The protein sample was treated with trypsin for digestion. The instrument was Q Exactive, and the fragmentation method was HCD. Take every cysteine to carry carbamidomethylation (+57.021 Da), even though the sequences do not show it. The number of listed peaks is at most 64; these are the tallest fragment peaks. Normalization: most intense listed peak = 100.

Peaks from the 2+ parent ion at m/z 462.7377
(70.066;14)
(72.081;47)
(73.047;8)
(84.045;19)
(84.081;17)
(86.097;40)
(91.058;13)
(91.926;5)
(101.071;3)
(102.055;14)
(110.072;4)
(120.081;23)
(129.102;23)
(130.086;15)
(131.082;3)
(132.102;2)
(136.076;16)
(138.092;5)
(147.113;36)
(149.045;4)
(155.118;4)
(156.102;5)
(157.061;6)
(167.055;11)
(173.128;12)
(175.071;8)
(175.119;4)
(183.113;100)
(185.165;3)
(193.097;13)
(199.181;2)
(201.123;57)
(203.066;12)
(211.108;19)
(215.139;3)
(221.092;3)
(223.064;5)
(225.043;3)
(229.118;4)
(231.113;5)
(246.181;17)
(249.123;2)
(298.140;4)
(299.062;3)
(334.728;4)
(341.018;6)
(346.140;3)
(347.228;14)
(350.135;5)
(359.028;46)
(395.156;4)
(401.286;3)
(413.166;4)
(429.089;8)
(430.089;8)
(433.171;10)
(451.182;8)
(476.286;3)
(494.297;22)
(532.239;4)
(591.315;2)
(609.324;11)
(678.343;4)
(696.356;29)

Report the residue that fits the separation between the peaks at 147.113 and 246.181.
For a gap of 99.068, the match is valine (V), with residue mass 99.068.

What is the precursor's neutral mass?
923.461 Da, i.e. (m/z − 1.00728) × 2.

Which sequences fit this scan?
* EVSDFTVK: very strong

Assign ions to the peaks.
147.113: y1 +K, 246.181: y2 +V, 347.228: y3 +T, 494.297: y4 +F, 609.324: y5 +D, 696.356: y6 +S, 229.118: b2 +EV, 129.102: y1-H2O, 130.086: y1-NH3, 476.286: y4-H2O, 591.315: y5-H2O, 678.343: y6-H2O, 211.108: b2-H2O, 298.140: b3-H2O, 413.166: b4-H2O, 102.055: a1, 201.123: a2, 175.071: internal SD-CO, 203.066: internal SD, 231.113: internal FT-H2O, 249.123: internal FT, 350.135: internal SDF, 451.182: internal SDFT, 72.081: immonium V, 84.045: immonium E-H2O, 84.081: immonium K-NH3, 120.081: immonium F

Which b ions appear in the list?
b2.

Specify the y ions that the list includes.
y1, y2, y3, y4, y5 and y6.